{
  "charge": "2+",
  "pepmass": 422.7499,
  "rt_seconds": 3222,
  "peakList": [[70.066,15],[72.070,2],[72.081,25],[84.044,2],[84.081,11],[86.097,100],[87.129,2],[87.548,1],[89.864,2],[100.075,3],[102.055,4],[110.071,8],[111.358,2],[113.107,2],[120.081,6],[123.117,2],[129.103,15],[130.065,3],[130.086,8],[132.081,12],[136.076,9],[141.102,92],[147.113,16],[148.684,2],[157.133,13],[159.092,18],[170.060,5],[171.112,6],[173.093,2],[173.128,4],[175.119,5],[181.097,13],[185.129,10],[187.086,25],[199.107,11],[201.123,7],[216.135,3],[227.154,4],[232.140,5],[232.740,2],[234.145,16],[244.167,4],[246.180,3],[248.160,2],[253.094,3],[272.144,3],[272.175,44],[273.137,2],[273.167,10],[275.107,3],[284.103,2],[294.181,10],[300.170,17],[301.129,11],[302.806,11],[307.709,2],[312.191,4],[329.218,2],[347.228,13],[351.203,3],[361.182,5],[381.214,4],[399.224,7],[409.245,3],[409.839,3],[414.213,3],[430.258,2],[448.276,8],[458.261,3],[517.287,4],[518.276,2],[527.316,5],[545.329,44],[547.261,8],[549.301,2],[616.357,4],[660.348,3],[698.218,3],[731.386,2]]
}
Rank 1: LWPTLSK
Assignment confidence: firm, 98%
Alternative assignments: nothing close
Modifications: none | Elemental formula: C41H65N9O10 | Bond coverage: 5 of 6 | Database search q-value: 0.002 | Measured neutral mass: 843.485 Da
Annotation:
- 70.066: immonium P
- 84.081: immonium K-NH3
- 86.097: immonium L/I
- 129.103: y1-H2O
- 130.086: y1-NH3
- 147.113: y1
- 159.092: immonium W
- 171.112: int(PT-CO)
- 173.128: int(LS-CO)
- 181.097: int(PT-H2O)
- 199.107: int(PT)
- 201.123: int(LS)
- 216.135: y2-H2O
- 234.145: y2
- 272.175: a2
- 273.167: y5(2+)
- 294.181: int(PTL-H2O)
- 300.170: b2
- 312.191: int(PTL)
- 329.218: y3-H2O
- 347.228: y3
- 399.224: int(PTLS)
- 448.276: y4
- 527.316: y5-H2O
- 545.329: y5

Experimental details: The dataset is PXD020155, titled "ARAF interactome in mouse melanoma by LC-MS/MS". The biological source of the sample is Mus musculus. Recorded for this sample: strain: NRAS-mutated mouse melanoma cells; material: cultured melanoma cells; medium: HAM F-12 with 10% fetal bovine serum; extract: anti-ARAF immunoprecipitation, on-bead tryptic digest. Proteins were cut into peptides with trypsin. MS instrument: Q Exactive HF-X | fragmentation: HCD.